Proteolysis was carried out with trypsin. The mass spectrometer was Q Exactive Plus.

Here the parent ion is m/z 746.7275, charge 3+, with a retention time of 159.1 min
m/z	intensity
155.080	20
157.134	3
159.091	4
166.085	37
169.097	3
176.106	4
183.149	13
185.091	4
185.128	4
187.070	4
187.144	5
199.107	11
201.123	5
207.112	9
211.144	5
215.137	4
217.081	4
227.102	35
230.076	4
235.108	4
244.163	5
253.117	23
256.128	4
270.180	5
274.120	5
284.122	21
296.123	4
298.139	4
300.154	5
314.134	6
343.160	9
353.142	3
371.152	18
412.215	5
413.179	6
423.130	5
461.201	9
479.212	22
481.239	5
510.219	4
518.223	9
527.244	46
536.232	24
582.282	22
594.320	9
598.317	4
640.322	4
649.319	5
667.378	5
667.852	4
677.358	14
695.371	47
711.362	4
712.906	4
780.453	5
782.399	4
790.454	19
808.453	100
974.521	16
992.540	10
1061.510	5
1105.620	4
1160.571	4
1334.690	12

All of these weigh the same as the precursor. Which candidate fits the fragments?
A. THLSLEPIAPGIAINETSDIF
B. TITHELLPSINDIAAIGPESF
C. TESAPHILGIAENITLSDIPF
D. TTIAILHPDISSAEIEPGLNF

Select B (TITHELLPSINDIAAIGPESF).

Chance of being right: 0.99
Peak identities:
155.080,int(GP)
157.134,int(IA-CO)
166.085,y1
183.149,int(LP-CO)
185.091,int(PS)
185.128,int(IA)
187.144,a2
199.107,int(PE-CO)
201.123,int(SI)
211.144,int(LP)
215.137,b2
217.081,int(ES)
227.102,int(PE)
230.076,int(ND)
235.108,y2-H2O
253.117,y2
284.122,int(GPE)
296.123,int(PES-H2O)
300.154,int(DIA)
314.134,int(PES)
343.160,int(IND)
371.152,int(GPES)
412.215,int(PSIN)
461.201,y4-H2O
479.212,y4
481.239,int(ITHE)
518.223,y5-H2O
527.244,int(PSIND)
536.232,y5
582.282,b5
649.319,y6
667.378,a6
667.852,b12^2+
677.358,b6-H2O
695.371,b6
780.453,a7
808.453,b7
974.521,b9-H2O
992.540,b9
1105.620,b10
1334.690,b12